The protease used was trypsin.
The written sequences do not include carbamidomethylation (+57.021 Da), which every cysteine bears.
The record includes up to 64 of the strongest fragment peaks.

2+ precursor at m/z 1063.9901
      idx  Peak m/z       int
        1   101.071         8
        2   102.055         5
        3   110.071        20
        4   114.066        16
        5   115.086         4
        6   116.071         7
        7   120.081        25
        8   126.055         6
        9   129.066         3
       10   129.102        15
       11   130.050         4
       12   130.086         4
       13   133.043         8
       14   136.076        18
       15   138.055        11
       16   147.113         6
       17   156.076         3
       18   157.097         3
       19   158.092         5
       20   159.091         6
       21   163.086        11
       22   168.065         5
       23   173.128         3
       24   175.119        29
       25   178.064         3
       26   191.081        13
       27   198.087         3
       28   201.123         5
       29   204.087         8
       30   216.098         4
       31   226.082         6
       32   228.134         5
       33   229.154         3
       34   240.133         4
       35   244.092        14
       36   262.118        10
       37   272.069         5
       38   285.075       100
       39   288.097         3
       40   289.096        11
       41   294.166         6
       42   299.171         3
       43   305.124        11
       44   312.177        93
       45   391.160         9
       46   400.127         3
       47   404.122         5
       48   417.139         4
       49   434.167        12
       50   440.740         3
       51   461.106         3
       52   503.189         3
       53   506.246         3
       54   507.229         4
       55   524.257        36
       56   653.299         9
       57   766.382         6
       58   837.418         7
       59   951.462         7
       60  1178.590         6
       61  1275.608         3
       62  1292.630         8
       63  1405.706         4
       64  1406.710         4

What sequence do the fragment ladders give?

The precursor at m/z 1063.9901, charge 2+, has a neutral mass of 2125.966 Da.

From the C-terminus, the y series, with water plus one proton (19.018) as its origin:
y1 175.119: +156.101 = R
y2 312.177: +137.058 = H
y4 524.257: +212.080 = maybe D + P; order not shown
y5 653.299: +129.042 = E
y6 766.382: +113.083 = L/I
y7 837.418: +71.036 = A
y8 951.462: +114.044 = N
y10 1178.590: +227.128 = maybe A + R, or L/I + N, or Q + V; order not shown
y11 1292.630: +114.040 = N
y12 1405.706: +113.076 = L/I
Step from the final y ion to the whole peptide (MH+): 721.27 = residues left unassigned

The b-ion series, read from the N-terminus, with a start of 1.007 (one proton):
b1 191.081: +190.074 = F with the terminal +43.01
b2 305.124: +114.043 = N
b3 434.167: +129.043 = E

The complement of y 1405.706 lies 288.11 from b 434.167: maybe C(+57.02) + K, or C(+57.02) + Q; order not shown

That gives [+43.0058]-FNE<288.11>LN<227.128>NALE<212.080>HR; these steps do not settle the rest. Leu and Ile weigh the same, so both are written L.

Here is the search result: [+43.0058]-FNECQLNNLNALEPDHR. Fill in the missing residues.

288.11: C[+57.0215]Q, 288.089 by calculation
227.128: NL, 227.127 by calculation
212.080: PD, 212.080 by calculation
Calculated mass 2125.960 Da; observed 2125.966 Da.

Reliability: 90%
Annotation: 101.071: immonium Q, 102.055: immonium E, 110.071: immonium H, 120.081: immonium F, 133.043: immonium C(cam), 158.092: y1-NH3, 163.086: a1, 175.119: y1, 191.081: b1, 216.098: internal-NE-CO, 226.082: internal-NE-H2O, 228.134: internal-LN, 244.092: internal-NE, 288.097: b2-NH3, 289.096: internal-CQ, 294.166: y2-H2O, 299.171: internal-LNA, 305.124: b2, 312.177: y2, 404.122: internal-NEC, 417.139: b3-NH3, 434.167: b3, 506.246: y4-H2O, 507.229: y4-NH3, 524.257: y4, 653.299: y5, 766.382: y6, 837.418: y7, 951.462: y8, 1178.590: y10, 1275.608: y11-NH3, 1292.630: y11, 1405.706: y12, 1406.710: y12 isotope